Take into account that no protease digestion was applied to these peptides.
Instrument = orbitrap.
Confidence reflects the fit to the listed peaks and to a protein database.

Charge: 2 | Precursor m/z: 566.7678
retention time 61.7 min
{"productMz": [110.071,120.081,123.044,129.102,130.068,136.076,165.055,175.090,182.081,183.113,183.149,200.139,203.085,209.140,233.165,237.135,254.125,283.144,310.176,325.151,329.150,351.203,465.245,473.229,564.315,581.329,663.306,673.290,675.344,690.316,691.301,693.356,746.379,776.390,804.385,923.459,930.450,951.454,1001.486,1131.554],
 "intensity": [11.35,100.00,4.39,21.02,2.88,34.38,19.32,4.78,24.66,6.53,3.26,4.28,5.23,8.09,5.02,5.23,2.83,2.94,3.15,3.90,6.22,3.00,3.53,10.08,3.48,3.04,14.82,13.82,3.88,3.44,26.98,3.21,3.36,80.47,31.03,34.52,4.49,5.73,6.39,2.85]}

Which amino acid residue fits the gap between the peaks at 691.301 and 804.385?
Gap: 113.084 | Match: leucine or isoleucine (L/I) | Residue mass: 113.084

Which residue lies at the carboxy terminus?
Tyrosine (Y)

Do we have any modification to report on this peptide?
Modifications to report: none.

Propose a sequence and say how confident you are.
{"MANRMSLFY": "99%"}

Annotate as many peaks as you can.
| m/z | ion |
|---|---|
| 120.081 | imm F |
| 136.076 | imm Y |
| 175.090 | a2 |
| 182.081 | y1 |
| 203.085 | b2 |
| 329.150 | y2 |
| 473.229 | b4 |
| 663.306 | a6 |
| 673.290 | b6-H2O |
| 691.301 | b6 |
| 776.390 | a7 |
| 804.385 | b7 |
| 923.459 | a8 |
| 930.450 | y7 |
| 951.454 | b8 |
| 1001.486 | y8 |

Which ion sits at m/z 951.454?
At m/z 951.454: b8, corresponding to the first 8 residues (MANRMSLF), charge 1+.